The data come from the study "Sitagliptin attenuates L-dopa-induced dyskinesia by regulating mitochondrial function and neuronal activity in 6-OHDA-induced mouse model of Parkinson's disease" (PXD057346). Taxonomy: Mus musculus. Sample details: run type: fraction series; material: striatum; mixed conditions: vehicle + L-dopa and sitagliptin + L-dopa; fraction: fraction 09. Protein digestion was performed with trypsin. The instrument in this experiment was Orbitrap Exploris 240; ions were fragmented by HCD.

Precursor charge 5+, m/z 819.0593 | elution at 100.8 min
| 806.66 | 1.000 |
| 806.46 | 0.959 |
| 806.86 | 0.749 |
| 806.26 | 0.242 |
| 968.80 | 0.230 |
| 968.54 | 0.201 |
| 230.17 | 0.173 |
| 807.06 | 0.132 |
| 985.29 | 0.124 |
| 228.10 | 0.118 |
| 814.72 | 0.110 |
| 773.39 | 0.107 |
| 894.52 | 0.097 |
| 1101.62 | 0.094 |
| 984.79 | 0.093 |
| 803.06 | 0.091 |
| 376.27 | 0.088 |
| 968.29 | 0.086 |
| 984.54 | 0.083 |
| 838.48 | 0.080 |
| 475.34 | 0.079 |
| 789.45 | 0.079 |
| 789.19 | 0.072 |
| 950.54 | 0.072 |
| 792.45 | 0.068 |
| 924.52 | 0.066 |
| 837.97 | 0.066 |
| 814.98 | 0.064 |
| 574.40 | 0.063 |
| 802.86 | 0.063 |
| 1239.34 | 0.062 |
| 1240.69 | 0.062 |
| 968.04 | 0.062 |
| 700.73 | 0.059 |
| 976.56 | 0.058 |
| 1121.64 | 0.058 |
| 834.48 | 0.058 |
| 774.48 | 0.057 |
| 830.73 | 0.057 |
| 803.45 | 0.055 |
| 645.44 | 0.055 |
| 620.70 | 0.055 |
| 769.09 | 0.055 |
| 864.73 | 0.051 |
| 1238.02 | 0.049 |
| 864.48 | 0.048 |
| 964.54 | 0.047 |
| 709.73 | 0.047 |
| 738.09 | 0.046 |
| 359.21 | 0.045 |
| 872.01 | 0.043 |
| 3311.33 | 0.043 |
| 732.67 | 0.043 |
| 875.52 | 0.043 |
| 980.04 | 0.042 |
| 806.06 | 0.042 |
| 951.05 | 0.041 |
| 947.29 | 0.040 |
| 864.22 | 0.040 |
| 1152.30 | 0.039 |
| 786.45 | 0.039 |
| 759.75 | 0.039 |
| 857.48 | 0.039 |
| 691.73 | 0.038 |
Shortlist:
* (tmt)-EWLDK(tmt)IEK(tmt)EGM(ox)QLISEK(tmt)PETEAVVK(tmt), probability 99%
Molecular formula: C170[13C]20H313N36[15N]5O54S; Monoisotopic mass: 4090.3250 Da; Precursor mass error: -15.8 ppm; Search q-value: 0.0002; Organism: Mus musculus; Neutral mass: 4090.260 Da; Order taken from the database: W2-D4, K5-Q12, S15-K17, P18-E19
Annotation: y1 at 376.27 | y2 at 475.34 | y3 at 574.40 | y4 at 645.44 | y5 at 774.48 | y6 at 875.52 | y8 at 1101.62 | y11++ at 837.97 | y12++ at 894.52 | y13++ at 951.05 | b1 at 359.21 | b4 at 773.39 | b24+++ at 1239.34 | precursor-CH4SO^5 at 806.26 | whole tag at 230.17 | precursor-CH4SO^5 13C at 806.46 | precursor-CH4SO^5 13C2 at 806.66 | precursor-CH4SO^5 13C3 at 806.86 | y11++ 13C at 838.48